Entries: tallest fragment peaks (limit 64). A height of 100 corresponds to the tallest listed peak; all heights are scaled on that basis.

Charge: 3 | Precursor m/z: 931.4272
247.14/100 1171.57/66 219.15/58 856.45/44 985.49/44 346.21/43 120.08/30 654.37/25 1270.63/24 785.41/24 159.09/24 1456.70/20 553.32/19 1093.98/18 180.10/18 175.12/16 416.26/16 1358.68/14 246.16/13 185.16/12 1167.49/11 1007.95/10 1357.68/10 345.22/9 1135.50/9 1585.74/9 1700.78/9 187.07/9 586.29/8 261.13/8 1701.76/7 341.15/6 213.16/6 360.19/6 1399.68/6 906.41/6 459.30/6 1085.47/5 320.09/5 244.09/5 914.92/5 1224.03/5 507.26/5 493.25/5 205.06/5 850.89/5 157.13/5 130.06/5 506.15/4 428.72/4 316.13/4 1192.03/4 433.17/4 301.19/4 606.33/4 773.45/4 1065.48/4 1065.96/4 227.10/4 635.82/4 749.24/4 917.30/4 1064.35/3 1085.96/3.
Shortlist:
  VFVIM(ox)GDGEQDEGEVWEAMTHAVAR [confident]
Modified residues: oxidation on M5; Error: +0.6 ppm; Matched intensity: 88%; Backbone bonds with an ion: 21 of 24
Assignments: 120.08 [Imm-F]; 159.09 [Imm-W]; 175.12 [y1]; 185.16 [VI-CO internal]; 187.07 [GE internal]; 205.06 [M(ox)G internal]; 213.16 [VI internal]; 219.15 [a2]; 244.09 [QD internal]; 246.16 [y2]; 247.14 [b2]; 261.13 [IM(ox) internal]; 316.13 [WE internal]; 320.09 [M(ox)GD internal]; 345.22 [y3]; 346.21 [b3]; 416.26 [y4]; 428.72 [y8++]; 433.17 [IM(ox)GD internal]; 459.30 [b4]; 493.25 [y9++]; 507.26 [FVIM(ox) internal]; 553.32 [y5]; 586.29 [y10++]; 606.33 [b5]; 635.82 [y11++]; 654.37 [y6]; 785.41 [y7]; 850.89 [y15++]; 856.45 [y8]; 906.41 [y16-NH3++]; 914.92 [y16++]; 985.49 [y9]; 1007.95 [y18++]; 1085.47 [y20-NH3++]; 1093.98 [y20++]; 1135.50 [y21-CH4SO++]; 1167.49 [y21++]; 1171.57 [y10]; 1192.03 [y22-CH4SO++]; 1224.03 [y22++]; 1270.63 [y11]; 1399.68 [y12]; 1456.70 [y13]; 1585.74 [y14]; 1700.78 [y15]

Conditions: Sample conditions: organism: Metallosphaera javensis; material: whole cells; treatment: none (host monoculture). The digestion used trypsin. MS instrument: Orbitrap Exploris 480 | fragmentation: HCD.